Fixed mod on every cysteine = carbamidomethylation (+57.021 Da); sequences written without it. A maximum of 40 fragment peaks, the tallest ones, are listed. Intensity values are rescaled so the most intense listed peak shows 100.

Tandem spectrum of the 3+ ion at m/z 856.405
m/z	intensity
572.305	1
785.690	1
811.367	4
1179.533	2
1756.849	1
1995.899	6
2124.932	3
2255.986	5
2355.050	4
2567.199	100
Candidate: VLVMEGAGHPCYLDK(+86.04)PDEWHK - outside chance
Peak labels: 572.305 = b5; 785.690 = y19(3+); 811.367 = y6; 1756.849 = b15; 1995.899 = y16; 2124.932 = y17; 2255.986 = y18; 2355.050 = y19; 2567.199 = parent

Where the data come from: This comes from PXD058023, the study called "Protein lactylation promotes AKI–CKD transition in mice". Sample origin: Mus musculus. Experimental condition: material: kidney. The proteins underwent trypsin digestion. MS/MS acquired on timsTOF Pro. Multiply charged fragments may be listed at their singly charged m/z, since the data were charge-deconvoluted.